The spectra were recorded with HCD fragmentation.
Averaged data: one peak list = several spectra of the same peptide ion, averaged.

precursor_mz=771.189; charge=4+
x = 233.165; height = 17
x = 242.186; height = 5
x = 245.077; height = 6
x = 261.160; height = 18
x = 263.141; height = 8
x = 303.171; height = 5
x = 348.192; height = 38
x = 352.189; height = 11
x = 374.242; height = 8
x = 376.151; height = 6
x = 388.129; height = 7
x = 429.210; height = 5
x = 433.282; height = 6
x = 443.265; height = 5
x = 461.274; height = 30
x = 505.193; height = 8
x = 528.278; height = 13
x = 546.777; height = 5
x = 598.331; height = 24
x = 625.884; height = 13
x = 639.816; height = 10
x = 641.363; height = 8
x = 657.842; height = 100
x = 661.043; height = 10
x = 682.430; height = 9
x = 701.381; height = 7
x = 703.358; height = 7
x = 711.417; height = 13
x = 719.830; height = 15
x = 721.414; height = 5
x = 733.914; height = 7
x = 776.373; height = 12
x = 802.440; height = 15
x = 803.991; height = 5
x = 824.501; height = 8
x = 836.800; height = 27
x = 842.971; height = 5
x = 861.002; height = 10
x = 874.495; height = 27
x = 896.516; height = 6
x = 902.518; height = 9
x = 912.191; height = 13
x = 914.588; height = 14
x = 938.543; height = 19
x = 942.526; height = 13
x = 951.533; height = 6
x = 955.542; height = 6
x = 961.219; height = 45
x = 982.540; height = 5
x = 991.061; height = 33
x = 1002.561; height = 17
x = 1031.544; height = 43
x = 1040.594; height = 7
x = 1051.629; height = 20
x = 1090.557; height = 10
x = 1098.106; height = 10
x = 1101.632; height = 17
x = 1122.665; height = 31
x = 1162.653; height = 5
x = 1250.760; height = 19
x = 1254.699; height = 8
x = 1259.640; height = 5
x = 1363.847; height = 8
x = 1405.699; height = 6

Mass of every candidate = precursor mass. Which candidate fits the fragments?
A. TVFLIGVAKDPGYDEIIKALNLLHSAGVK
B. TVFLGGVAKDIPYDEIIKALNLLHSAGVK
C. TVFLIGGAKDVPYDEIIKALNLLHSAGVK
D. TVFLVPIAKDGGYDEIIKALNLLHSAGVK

TVFLIGGAKDVPYDEIIKALNLLHSAGVK, option C. Per candidate, the matched b and y ions number 20 for A, 21 for B, 26 for C and 18 for D.

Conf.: almost certain, 99%
What each peak is: 961.219 is y(27)^3; 348.192 is b(3); 991.061 is y(18)^2; 1122.665 is y(11); 461.274 is b(4); 874.495 is b(24)^3; 836.800 is y(24)^3; 598.331 is y(6); 1051.629 is y(10); 1250.760 is y(12); 938.543 is y(9); 261.160 is int FL; 1002.561 is b(10); 233.165 is int FL-28; 1101.632 is b(11); 711.417 is y(7); 942.526 is y(17)^2; 912.191 is y(26)^3; 625.884 is y(12)^2; 661.043 is y(18)^3; 861.002 is y(16)^2; 1098.106 is y(20)^2; 682.430 is y(13)^2; 505.193 is int PYDE; 1363.847 is y(13); 1254.699 is y(24)^2; 824.501 is y(8); 374.242 is y(4); 1040.594 is y(19)^2; 245.077 is int DE; 376.151 is int PYD; 433.282 is a(4); 242.186 is int IK; 443.265 is b(4)-18; 982.540 is y(18)-17^2